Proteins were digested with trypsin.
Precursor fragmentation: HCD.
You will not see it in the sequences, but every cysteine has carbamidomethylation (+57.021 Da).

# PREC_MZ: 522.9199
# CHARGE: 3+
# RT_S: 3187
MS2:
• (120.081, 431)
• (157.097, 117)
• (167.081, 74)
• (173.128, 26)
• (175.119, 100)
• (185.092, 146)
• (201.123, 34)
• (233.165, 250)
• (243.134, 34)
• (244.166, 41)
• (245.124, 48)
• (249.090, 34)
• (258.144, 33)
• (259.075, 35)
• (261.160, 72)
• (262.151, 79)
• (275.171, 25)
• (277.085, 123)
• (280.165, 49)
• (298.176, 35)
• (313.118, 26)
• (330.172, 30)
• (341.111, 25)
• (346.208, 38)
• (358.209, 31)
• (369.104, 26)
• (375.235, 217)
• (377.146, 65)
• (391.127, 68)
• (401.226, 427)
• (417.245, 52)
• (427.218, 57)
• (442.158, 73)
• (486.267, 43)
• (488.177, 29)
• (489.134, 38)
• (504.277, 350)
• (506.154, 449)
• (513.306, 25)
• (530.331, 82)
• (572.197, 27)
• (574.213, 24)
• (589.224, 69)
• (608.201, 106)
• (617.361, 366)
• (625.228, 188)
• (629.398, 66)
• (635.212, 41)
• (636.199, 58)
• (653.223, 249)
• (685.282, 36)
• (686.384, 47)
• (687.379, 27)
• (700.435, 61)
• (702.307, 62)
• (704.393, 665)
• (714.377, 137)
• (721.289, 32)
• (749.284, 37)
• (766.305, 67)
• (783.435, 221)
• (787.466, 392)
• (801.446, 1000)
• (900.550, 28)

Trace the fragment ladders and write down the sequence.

Precursor: m/z 522.9199; charge: 3+; neutral mass: 1565.738 Da.

For the y series, read from the C-terminus and start from water plus a proton (19.018):
y1 175.119: +156.101 = R
y2 262.151: +87.032 = S
y3 375.235: +113.084 = L/I
y4 504.277: +129.042 = E
y5 617.361: +113.084 = L/I
y6 704.393: +87.032 = S
y7 801.446: +97.053 = P
Gap from the last y ion to MH+: 765.30 = an unassigned stretch

Reading the b ions from the N-terminus, with a proton (1.007) as the start:
b2 277.085: +276.078 = a gap, perhaps E + M(+15.99)
b3 391.127: +114.042 = N
b4 506.154: +115.027 = D
b5 653.223: +147.069 = F
b6 766.305: +113.082 = L/I

Reading, N- to C-terminus: <276.078>NDFLPSLELSR (unresolved stretches are given as masses). L is written for L/I.

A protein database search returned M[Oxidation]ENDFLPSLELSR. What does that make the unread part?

M[Oxidation]E accounts for the 276.078 gap (calc. 276.078).
The peptide's calculated mass is 1565.740 Da.

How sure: very strong, 99%
Fragment annotation:
mz,ion
175.12,y1
262.15,y2
375.24,y3
504.28,y4
617.36,y5
704.39,y6
801.45,y7
401.23,y7 2+
277.09,b2
391.13,b3
506.15,b4
653.22,b5
766.31,b6
245.12,y2-NH3
358.21,y3-NH3
486.27,y4-H2O
686.38,y6-H2O
783.44,y7-H2O
259.08,b2-H2O
442.16,b4-CH4SO
589.22,b5-CH4SO
635.21,b5-H2O
636.20,b5-NH3
702.31,b6-CH4SO
749.28,b6-NH3
249.09,a2
625.23,a5
157.10,internal PS-CO
167.08,internal PS-H2O
173.13,internal SL-CO
185.09,internal PS
201.12,internal SL
233.17,internal FL-CO
243.13,internal LE
261.16,internal FL
280.17,internal LPS-H2O
298.18,internal LPS
377.15,internal NDF
427.22,internal PSLE
120.08,imm(F)